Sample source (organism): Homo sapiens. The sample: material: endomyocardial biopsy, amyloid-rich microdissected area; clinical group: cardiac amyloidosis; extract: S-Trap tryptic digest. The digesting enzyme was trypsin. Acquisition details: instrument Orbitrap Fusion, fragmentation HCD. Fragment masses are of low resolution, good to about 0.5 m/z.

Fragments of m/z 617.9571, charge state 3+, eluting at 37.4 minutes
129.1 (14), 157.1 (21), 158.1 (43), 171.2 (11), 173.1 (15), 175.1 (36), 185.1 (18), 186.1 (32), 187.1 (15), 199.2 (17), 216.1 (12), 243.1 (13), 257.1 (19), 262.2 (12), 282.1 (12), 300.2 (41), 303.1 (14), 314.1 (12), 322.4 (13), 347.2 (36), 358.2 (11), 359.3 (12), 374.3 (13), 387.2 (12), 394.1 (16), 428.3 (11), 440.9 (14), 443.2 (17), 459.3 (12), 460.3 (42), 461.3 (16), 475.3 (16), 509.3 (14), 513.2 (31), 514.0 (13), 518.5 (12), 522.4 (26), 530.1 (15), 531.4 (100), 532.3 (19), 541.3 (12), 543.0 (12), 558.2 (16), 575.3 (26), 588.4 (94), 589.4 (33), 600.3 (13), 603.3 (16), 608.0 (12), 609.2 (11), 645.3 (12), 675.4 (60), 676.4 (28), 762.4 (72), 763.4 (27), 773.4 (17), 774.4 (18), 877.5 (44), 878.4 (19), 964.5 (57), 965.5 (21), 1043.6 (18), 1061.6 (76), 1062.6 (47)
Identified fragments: {"y(1) +R": 175.1, "y(3) +TA": 347.2, "y(4) +I": 460.3, "y(5) +A": 531.4, "y(6) +G": 588.4, "y(7) +S": 675.4, "y(8) +S": 762.4, "y(9) +D": 877.5, "y(10) +S": 964.5, "y(11) +P": 1061.6, "b(2) +NA": 186.1, "b(3) +A": 257.1, "b(4) +G": 314.1, "b(5) +N": 428.3, "b(6) +F": 575.3, "y(1)-H2O": 157.1, "b(7)-NH3": 645.3, "b(8)-H2O": 773.4, "b(8)-NH3": 774.4, "a(2)": 158.1, "y(4) isotope": 461.3, "y(5) isotope": 532.3, "y(7) isotope": 676.4, "y(9) isotope": 878.4, "y(10) isotope": 965.5, "y(11) isotope": 1062.6}
Call: NAAGNFSEPSDSSGAITAR
Est. probability: 99%
Runners-up: -
Mods: none | Molecular formula: C75H118N24O31 | Explained intensity: 62% | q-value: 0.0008 | Species: Homo sapiens | Neutral mass: 1850.849 Da